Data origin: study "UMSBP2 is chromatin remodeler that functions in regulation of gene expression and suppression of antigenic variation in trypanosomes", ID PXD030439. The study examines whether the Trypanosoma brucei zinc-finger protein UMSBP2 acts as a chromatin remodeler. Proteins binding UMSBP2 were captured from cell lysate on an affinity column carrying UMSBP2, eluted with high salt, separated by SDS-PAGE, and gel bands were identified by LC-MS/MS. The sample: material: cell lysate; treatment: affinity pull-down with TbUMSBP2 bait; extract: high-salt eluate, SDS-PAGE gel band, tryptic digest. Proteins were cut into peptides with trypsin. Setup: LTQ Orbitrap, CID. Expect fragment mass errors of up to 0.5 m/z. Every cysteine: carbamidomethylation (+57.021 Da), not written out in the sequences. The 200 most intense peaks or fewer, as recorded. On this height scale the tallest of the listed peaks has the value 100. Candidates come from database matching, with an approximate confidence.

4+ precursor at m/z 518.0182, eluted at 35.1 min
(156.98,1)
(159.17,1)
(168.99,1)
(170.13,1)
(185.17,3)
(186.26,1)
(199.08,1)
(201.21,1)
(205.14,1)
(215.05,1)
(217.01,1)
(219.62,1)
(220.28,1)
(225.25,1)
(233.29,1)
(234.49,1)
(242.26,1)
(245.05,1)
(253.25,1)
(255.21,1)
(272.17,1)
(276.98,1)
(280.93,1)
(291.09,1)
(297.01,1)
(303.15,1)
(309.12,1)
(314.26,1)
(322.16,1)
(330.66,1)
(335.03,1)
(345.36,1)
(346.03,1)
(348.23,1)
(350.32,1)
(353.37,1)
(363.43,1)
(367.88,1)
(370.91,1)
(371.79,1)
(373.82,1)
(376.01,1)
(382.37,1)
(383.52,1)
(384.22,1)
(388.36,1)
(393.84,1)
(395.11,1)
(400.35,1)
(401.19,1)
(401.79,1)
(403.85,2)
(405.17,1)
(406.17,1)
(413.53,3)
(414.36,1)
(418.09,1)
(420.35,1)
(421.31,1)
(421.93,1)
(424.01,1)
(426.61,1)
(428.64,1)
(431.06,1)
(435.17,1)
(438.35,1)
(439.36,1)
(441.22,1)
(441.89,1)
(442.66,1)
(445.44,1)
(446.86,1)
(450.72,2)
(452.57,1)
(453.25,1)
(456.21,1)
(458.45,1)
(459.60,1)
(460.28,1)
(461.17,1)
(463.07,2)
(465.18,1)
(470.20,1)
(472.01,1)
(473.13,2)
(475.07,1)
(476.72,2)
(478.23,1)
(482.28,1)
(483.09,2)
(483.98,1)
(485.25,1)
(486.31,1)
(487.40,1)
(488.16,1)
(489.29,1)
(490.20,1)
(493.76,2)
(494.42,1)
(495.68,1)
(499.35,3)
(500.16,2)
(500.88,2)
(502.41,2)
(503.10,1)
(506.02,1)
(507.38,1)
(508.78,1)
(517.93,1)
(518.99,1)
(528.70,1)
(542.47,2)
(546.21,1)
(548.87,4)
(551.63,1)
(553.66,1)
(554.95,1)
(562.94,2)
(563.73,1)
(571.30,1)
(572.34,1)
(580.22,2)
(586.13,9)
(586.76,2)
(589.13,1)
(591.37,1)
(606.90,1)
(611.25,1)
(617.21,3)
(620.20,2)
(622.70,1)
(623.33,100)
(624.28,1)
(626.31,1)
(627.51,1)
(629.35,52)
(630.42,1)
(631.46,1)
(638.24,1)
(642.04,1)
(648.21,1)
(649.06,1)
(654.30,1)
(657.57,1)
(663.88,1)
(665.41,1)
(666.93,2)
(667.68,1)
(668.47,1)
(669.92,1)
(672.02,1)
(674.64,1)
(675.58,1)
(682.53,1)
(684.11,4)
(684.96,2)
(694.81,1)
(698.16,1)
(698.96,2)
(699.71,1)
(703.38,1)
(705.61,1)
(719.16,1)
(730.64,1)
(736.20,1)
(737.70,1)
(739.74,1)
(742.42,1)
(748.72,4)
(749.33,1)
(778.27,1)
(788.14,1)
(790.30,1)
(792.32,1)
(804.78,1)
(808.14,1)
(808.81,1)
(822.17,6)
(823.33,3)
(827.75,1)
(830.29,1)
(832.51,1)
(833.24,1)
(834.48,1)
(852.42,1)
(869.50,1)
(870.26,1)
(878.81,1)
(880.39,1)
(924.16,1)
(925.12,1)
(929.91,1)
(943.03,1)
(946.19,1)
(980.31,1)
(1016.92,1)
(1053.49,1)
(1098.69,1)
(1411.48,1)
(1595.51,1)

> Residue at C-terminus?
K (lysine).

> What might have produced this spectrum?
ALELFEELAENKEDYKK, 99%

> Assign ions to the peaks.
413.53  y(10)³⁺
684.11  y(11)²⁺
748.72  y(12)²⁺
499.35  y(12)³⁺
822.17  y(13)²⁺
586.13  y(14)³⁺
629.35  y(15)³⁺
666.93  y(16)³⁺
185.17  b(2)
623.33  y(15)-H2O³⁺ or y(15)-NH3³⁺